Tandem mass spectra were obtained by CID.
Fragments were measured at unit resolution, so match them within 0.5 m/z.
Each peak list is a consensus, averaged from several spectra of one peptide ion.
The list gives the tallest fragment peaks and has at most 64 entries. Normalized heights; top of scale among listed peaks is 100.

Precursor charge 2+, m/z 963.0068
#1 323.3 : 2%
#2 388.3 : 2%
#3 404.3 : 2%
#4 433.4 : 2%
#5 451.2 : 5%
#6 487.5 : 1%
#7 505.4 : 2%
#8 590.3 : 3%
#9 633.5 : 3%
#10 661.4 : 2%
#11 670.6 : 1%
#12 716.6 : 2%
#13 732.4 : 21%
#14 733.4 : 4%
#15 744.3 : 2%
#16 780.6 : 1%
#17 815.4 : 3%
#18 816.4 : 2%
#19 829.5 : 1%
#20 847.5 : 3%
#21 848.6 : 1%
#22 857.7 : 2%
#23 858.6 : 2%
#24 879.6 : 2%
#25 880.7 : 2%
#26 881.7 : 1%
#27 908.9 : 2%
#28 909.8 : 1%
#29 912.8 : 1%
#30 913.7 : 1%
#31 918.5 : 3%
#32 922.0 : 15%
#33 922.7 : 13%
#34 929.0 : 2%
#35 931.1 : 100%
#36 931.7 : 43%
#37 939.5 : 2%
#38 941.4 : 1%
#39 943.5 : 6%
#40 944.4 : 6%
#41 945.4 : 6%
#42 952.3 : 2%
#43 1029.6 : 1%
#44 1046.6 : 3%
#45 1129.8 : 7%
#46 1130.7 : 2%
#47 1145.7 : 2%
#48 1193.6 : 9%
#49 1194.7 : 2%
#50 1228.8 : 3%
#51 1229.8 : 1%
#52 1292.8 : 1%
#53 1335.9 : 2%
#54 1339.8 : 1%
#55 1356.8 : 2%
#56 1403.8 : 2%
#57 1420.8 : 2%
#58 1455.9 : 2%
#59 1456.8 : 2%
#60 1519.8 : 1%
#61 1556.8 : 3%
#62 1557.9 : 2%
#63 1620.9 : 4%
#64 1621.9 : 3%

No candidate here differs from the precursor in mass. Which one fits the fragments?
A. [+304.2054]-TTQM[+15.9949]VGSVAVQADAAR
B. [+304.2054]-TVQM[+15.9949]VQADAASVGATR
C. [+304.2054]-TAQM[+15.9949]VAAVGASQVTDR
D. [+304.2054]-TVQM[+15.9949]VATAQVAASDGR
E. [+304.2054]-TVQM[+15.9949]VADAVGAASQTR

Select B ([+304.2054]-TVQM[+15.9949]VQADAASVGATR).

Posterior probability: 0.99
Peak assignments:
- 732.4: y8
- 1193.6: b8
- 733.4: y8 13C
- 847.5: y9
- 918.5: y10
- 1046.6: y11
- 633.5: b3
- 590.3: y6
- 1145.7: y12
- 1194.7: b8 13C
- 661.4: y7
- 848.6: y9 13C